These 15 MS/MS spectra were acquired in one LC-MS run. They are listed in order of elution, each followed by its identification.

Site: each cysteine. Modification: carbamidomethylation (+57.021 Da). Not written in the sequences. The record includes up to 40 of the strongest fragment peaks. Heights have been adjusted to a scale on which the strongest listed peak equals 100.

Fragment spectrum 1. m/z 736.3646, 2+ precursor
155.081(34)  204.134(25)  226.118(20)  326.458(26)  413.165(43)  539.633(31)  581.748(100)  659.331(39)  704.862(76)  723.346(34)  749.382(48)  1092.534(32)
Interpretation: PGPQGGTGAPTM[+15.9949]SLGK
How sure: high, 90%
Formula: C61H102N18O22S; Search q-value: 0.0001; Source protein: Cdc42 effector protein 1 (Cdc42ep1, Q91W92); Position in protein: 2-17
Assigned peaks:
155.081: b2
204.134: y2
226.118: internal PQ
659.331: y14^2
723.346: b9
749.382: y7
1092.534: y12

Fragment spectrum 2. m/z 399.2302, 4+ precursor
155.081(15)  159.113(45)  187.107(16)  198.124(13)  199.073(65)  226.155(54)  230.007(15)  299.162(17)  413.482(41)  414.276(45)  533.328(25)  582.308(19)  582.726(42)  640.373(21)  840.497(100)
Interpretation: AGSVDVPKPNKSPGIK
How sure: high, 90%
Formula: C70H120N20O22; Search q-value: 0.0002; Source protein: 28S rRNA (cytosine-C(5))-methyltransferase (Nop2, Q922K7); Position in protein: 57-72
Assigned peaks:
155.081: internal PG
159.113: y3^2
187.107: internal SV
226.155: internal PK
414.276: y4
533.328: y10^2
582.308: b12-NH3^2
640.373: y12^2
840.497: y8

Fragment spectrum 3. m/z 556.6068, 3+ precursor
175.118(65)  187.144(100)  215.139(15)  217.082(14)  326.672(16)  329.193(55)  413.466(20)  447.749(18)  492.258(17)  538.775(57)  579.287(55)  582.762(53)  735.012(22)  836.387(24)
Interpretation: TLQM[+15.9949]DKVEQSYPGR
How sure: high, 90%
Formula: C70H114N20O25S; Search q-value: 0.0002; Source protein: Cell migration-inducing and hyaluronan-binding protein (Cemip, Q8BI06); Position in protein: 1113-1126
Assigned peaks:
175.118: y1
187.144: a2
215.139: b2
329.193: y3
492.258: y4
579.287: y5
836.387: y7

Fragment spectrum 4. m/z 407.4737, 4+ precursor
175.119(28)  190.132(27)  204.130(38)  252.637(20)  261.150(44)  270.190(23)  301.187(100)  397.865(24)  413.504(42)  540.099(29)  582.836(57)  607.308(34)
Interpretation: RIHNPLEHSELPGK
How sure: high, 90%
Formula: C71H115N23O21; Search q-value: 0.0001; Source protein: Leucine zipper protein 1 (Luzp1, Q8R4U7); Position in protein: 1030-1043
Assigned peaks:
204.130: y2
252.637: b4-NH3^2
261.150: b4^2
270.190: b2
301.187: y3
607.308: b10^2

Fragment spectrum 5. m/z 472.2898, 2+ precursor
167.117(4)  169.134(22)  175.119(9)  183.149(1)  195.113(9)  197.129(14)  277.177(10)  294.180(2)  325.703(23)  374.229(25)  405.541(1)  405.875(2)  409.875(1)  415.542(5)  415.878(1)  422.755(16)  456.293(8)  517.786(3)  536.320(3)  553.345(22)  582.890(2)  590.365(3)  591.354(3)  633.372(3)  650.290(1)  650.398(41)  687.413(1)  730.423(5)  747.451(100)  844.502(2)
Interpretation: VPPPPPIAR
How sure: high, 95%
Formula: C45H74N12O10; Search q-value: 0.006; Source protein: Heterogeneous nuclear ribonucleoproteins C1/C2 (Hnrnpc, Q9Z204); Position in protein: 143-151
Assigned peaks:
167.117: internal PP-CO
169.134: a2
175.119: y1
195.113: internal PP
197.129: b2
277.177: y5^2
294.180: b3
325.703: y6^2
374.229: y7^2
422.755: y8^2
456.293: y4
536.320: y5-NH3
553.345: y5
633.372: y6-NH3
650.398: y6
730.423: y7-NH3
747.451: y7
844.502: y8

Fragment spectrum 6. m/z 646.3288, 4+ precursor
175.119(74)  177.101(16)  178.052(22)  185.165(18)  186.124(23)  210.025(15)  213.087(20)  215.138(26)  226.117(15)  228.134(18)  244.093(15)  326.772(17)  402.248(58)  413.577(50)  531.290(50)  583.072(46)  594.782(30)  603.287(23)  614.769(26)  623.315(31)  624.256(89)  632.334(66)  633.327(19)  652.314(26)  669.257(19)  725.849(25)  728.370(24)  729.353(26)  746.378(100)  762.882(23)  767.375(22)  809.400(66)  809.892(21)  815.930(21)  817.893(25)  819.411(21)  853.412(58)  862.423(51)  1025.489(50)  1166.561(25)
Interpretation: DQQQRPLYHHFTTAINTENIR
How sure: very high, 99%
Formula: C112H172N36O35; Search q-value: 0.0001; Source protein: Guanine nucleotide-binding protein subunit alpha-13 (Gna13, P27601); Position in protein: 336-356
Assigned peaks:
175.119: y1
228.134: internal IN
244.093: b2
402.248: y3
531.290: y4
632.334: y5
652.314: b10^2
725.849: b11^2
728.370: y6-H2O
729.353: y6-NH3
746.378: y6
767.375: b12-H2O^2
817.893: b13-H2O^2
853.412: b14-H2O^2
862.423: b14^2
1166.561: b9

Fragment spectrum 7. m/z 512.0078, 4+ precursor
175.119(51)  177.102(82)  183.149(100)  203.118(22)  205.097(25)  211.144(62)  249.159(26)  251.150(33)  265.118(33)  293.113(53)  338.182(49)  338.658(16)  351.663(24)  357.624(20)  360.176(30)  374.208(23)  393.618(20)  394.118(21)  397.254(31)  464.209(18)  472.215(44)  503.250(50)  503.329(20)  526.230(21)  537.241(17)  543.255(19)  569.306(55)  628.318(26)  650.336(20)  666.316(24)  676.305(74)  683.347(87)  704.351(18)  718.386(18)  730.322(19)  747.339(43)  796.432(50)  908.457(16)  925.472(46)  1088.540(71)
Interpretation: GFNKNDAPLYEINGDHLK
How sure: very high, 99%
Formula: C91H137N25O29; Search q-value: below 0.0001; Source protein: Glypican-4 (Gpc4, P51655); Position in protein: 41-58
Assigned peaks:
177.102: a2
183.149: internal PL-CO
205.097: b2
211.144: internal PL
251.150: internal HL
265.118: internal YE-CO
293.113: internal YE
338.658: b6^2
374.208: internal PLY
397.254: y3
472.215: internal NKND
503.250: internal PLYE
569.306: y5
666.316: y6-NH3
676.305: b6
683.347: y6
730.322: b7-NH3
747.339: b7
796.432: y7
908.457: y8-NH3
925.472: y8
1088.540: y9

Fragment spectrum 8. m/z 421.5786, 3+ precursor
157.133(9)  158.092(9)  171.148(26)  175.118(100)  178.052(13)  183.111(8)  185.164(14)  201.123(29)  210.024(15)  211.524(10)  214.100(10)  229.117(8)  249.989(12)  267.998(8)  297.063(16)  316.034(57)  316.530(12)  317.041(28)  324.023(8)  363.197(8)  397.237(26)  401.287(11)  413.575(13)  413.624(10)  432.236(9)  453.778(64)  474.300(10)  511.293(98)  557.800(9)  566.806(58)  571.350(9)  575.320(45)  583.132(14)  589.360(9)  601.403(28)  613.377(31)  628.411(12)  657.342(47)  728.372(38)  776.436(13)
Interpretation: LQDLYSIVRR
How sure: high, 95%
Formula: C56H95N17O16; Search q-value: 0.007; Source protein: Collagen alpha-1(XVIII) chain (Col18a1, P39061); Position in protein: 1644-1653
Assigned peaks:
158.092: y1-NH3
175.118: y1
183.111: internal SI-H2O
201.123: internal SI
229.117: internal DL
397.237: y6^2
453.778: y7^2
511.293: y8^2
566.806: y9-NH3^2
575.320: y9^2
613.377: y5-NH3
776.436: y6-NH3

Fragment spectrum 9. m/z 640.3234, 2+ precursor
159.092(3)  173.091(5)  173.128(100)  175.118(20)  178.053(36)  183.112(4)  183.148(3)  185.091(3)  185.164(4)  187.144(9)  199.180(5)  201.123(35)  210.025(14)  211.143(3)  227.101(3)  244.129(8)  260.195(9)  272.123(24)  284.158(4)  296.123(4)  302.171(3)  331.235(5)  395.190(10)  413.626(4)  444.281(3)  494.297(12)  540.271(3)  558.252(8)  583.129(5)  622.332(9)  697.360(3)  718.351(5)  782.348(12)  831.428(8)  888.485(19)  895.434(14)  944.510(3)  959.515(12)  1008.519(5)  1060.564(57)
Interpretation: DGVILCTLM[+15.9949]NK
How sure: high, 90%
Formula: C53H94N14O18S2; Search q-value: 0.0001; Source protein: Calponin-2 (Cnn2, Q08093); Position in protein: 56-66
Assigned peaks:
244.129: a3
272.123: b3
718.351: y6-CH4SO
782.348: y6
895.434: y7
1008.519: y8

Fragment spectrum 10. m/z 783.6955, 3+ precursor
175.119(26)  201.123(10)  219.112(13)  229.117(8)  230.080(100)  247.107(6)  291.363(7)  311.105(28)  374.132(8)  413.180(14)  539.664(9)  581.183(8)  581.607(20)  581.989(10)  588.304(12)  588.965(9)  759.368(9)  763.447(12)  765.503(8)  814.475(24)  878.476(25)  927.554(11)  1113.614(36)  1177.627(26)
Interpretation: YM[+15.9949]EFDLNNEGEIDLM[+15.9949]SLKR
How sure: high, 90%
Formula: C100H157N25O36S2; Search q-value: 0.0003; Source protein: Allograft inflammatory factor 1-like (Aif1l, Q9EQX4); Position in protein: 56-74
Assigned peaks:
175.119: y1
247.107: b2-CH4SO
311.105: b2
759.368: y13-NH3^2
763.447: y6
814.475: y7-CH4SO
878.476: y7
1177.627: y10

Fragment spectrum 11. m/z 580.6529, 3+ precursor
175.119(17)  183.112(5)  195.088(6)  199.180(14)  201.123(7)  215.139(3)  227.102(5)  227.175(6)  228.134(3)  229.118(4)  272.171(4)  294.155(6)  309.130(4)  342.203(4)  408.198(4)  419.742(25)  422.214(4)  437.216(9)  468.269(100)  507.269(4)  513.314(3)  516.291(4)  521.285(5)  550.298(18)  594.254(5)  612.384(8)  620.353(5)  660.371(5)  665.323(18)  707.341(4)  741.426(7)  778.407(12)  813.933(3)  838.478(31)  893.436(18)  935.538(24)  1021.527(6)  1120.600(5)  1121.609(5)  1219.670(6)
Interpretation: LNGHVVVKDLDIFDR
How sure: very high, 99%
Formula: C78H126N22O23; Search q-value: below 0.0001; Source protein: Malectin (Mlec, Q6ZQI3); Position in protein: 143-157
Assigned peaks:
175.119: y1
228.134: b2
294.155: internal GHV
309.130: internal NGH
342.203: internal LDI
408.198: internal NGHV
422.214: b4
437.216: y3
521.285: b5
550.298: y4
620.353: b6
665.323: y5
778.407: y6
813.933: y14^2
893.436: y7
1021.527: y8
1120.600: y9
1121.609: y9 iso1
1219.670: y10

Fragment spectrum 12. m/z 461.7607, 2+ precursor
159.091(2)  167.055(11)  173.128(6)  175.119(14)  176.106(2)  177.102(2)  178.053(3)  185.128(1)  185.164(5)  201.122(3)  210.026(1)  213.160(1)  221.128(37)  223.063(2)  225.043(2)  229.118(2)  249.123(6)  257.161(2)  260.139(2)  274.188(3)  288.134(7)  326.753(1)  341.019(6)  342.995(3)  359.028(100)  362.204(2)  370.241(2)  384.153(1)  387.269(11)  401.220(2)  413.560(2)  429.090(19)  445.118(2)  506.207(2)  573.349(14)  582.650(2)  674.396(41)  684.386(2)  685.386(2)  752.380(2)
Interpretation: TFTWLVR
How sure: very high, 99%
Formula: C45H67N11O10; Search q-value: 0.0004; Source protein: Unconventional myosin-Ic (Myo1c, Q9WTI7); Position in protein: 389-395
Assigned peaks:
159.091: imm. W
175.119: y1
221.128: a2
249.123: b2
257.161: y2-NH3
274.188: y2
370.241: y3-NH3
387.269: y3
401.220: internal TWL
573.349: y4
674.396: y5

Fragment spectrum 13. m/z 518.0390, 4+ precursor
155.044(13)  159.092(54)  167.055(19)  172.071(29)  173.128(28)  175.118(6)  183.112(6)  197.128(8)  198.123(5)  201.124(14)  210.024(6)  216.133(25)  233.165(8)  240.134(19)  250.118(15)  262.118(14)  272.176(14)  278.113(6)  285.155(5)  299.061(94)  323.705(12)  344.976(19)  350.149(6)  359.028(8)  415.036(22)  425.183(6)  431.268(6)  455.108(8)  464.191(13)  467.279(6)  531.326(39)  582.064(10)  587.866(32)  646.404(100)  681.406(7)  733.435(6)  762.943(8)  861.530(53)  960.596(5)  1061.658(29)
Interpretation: GNIFNYWITVSKPVFRK
How sure: high, 90%
Formula: C100H149N25O23; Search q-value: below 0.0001; Source protein: Transmembrane protein 126A (Tmem126a, Q9D8Y1); Position in protein: 143-159
Assigned peaks:
155.044: b2-NH3
159.092: imm. W
172.071: b2
173.128: internal TV-CO
183.112: internal TV-H2O
197.128: internal PV
198.123: internal SK-H2O
201.124: internal TV
216.133: internal SK
250.118: internal NY-CO
262.118: internal FN
278.113: internal NY
285.155: b3
323.705: y5^2
350.149: internal YW
425.183: internal FNY
431.268: y7^2
464.191: internal NYW
531.326: y9^2
587.866: y10^2
646.404: y5
861.530: y7
960.596: y8

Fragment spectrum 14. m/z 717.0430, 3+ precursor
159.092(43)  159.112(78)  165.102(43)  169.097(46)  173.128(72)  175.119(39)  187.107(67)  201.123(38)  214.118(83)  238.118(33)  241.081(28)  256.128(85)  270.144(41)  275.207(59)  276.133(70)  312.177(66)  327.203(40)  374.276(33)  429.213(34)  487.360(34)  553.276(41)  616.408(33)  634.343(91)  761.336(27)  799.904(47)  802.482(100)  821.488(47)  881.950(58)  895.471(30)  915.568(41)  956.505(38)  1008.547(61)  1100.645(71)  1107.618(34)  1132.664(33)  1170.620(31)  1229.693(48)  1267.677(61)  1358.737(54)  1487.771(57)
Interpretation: VSSIFQEEEGQIWELVKK
How sure: very high, 99%
Formula: C98H153N23O31; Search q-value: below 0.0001; Source protein: Nestin (Nes, Q6P5H2); Position in protein: 483-500
Assigned peaks:
159.092: imm. W
159.112: a2
169.097: b2-H2O
173.128: internal SI-CO
187.107: b2
201.123: internal SI
256.128: b3-H2O
275.207: y2
276.133: internal FQ
374.276: y3
429.213: internal IWE
487.360: y4
616.408: y5
799.904: y13-NH3^2
802.482: y6
881.950: y14^2
915.568: y7
1100.645: y9
1229.693: y10
1358.737: y11
1487.771: y12
Likely co-fragmented peptide: AAALVLQTIWGYK/2 at m/z 717.41, with b3 214.118, b4 327.203, y4 553.276, y7 895.471, y8 1008.547, y9 1107.618

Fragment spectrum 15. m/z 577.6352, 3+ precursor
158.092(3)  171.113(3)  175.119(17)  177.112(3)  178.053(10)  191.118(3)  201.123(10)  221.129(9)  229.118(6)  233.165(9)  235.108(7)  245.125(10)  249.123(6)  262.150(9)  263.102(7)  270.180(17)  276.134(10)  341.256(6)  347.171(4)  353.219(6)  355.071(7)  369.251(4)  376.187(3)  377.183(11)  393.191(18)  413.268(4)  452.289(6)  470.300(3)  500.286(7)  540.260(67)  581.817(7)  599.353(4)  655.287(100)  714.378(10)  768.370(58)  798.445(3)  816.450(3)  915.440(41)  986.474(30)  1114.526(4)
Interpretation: LGVVTFQAFIDFMSR
How sure: very high, 99%
Formula: C81H123N19O21S; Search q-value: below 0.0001; Source protein: Alpha-actinin-1 (Actn1, Q7TPR4); Position in protein: 804-818
Assigned peaks:
158.092: y1-NH3
171.113: b2
175.119: y1
201.123: internal VT
221.129: internal TF-CO
229.118: internal ID
235.108: internal DF-CO
245.125: y2-NH3
249.123: internal TF
262.150: y2
263.102: internal DF
270.180: b3
276.134: internal FQ
341.256: a4
347.171: internal FQA
369.251: b4
376.187: internal FID
377.183: internal TFQ
393.191: y3
452.289: b5-H2O
470.300: b5
540.260: y4
599.353: b6-H2O
655.287: y5
768.370: y6
798.445: b8-H2O
915.440: y7
986.474: y8
1114.526: y9

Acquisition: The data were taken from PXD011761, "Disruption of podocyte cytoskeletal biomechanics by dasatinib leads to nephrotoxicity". Origin (species): Mus musculus. The proteins underwent trypsin digestion. Spectrometer: Q Exactive.